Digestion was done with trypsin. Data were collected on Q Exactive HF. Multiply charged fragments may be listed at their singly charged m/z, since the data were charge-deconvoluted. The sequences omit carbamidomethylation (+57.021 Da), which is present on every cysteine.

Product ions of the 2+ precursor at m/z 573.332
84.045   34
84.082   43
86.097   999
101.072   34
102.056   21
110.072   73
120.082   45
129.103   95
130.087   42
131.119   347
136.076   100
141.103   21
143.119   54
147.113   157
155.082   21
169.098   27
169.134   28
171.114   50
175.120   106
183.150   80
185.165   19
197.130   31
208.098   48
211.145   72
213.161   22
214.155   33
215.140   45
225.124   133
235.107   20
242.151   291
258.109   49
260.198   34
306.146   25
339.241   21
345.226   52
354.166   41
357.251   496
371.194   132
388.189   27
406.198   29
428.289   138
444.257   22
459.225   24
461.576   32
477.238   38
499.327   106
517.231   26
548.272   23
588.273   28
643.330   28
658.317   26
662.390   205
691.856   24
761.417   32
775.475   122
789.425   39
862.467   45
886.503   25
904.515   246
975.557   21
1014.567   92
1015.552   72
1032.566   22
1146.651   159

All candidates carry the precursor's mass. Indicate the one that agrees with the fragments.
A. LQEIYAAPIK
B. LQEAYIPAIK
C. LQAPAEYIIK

Choose A, LQEIYAAPIK. Compare the matched b and y ions: 11 for A, 8 for B and 5 for C.

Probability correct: 0.99
Explained peaks: y1+ +K = 147.113, y2+ +I = 260.198, y3+ +P = 357.251, y4+ +A = 428.289, y5+ +A = 499.327, y6+ +Y = 662.390, y7+ +I = 775.475, y8+ +E = 904.515, b2+ +LQ = 242.151, b3+ +E = 371.194, b7+ = 789.425, y1-H2O+ = 129.103, y1-NH3+ = 130.087, y3-H2O+ = 339.241, y8-H2O+ = 886.503, y9-H2O+ = 1014.567, y9-NH3+ = 1015.552, b2-NH3+ = 225.124, b3-NH3+ = 354.166, a2+ = 214.155, internal AP-CO = 141.103, internal AP = 169.098, internal PI-CO = 183.150, internal PI = 211.145, internal YA = 235.107, internal QE = 258.109, internal YAA = 306.146, internal EIY-H2O = 388.189, internal EIY = 406.198, internal EIYA = 477.238, immonium E-H2O = 84.045, immonium K-NH3 = 84.082, immonium L/I = 86.097, immonium Q = 101.072, immonium E = 102.056, immonium Y = 136.076